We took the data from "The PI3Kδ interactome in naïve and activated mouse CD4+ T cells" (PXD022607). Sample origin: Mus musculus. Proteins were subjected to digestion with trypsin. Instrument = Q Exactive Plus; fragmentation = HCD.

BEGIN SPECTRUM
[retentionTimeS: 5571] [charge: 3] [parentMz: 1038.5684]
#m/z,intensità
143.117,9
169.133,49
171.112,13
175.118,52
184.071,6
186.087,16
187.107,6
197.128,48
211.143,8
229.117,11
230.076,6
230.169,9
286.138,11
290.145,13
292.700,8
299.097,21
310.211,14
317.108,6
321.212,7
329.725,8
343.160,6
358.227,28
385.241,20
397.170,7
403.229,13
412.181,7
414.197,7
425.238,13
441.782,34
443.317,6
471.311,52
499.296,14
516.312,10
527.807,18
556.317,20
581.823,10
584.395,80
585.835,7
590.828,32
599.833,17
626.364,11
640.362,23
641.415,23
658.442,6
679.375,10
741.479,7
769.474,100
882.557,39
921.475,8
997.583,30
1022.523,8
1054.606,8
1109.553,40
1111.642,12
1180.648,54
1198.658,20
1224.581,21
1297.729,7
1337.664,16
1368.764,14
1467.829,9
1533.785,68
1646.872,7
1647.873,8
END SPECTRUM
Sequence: (tmt)-QILGQLDGGSVAVLPVIDSTNQYLLDR, 99%
Modified residues: a TMT 6/10/11-plex tag on the N-terminus
Precursor error: -4.4 ppm
Intensity explained: 77%
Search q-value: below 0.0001
Taxon: Escherichia coli
Precursor neutral mass: 3112.683 Da
Annotation: y1 at 175.12, y2 at 290.15, y3 at 403.23, y4 at 516.31, y5 at 679.38, y7 at 921.48, y8 at 1022.52, y9 at 1109.55, y10 at 1224.58, y11 at 1337.66, y13 at 1533.79, y14 at 1646.87, b1 at 358.23, b2 at 471.31, b3 at 584.40, b4 at 641.42, b5 at 769.47, b6 at 882.56, b7 at 997.58, b8 at 1054.61, b10 at 1198.66, b11 at 1297.73, b12 at 1368.76, b13 at 1467.83, b10-H2O at 1180.65, a2 at 443.32, a5 at 741.48, LG-CO internal at 143.12, PV-CO internal at 169.13, LG internal at 171.11, GQ internal at 186.09, SV internal at 187.11, PV internal at 197.13, LP internal at 211.14, LD internal at 229.12, DGG internal at 230.08, LDG internal at 286.14, VLP internal at 310.21, DGGS internal at 317.11, LDGG internal at 343.16, GQLD internal at 414.20, PVID internal at 425.24, tag ion at 230.17, y14 isotope at 1647.87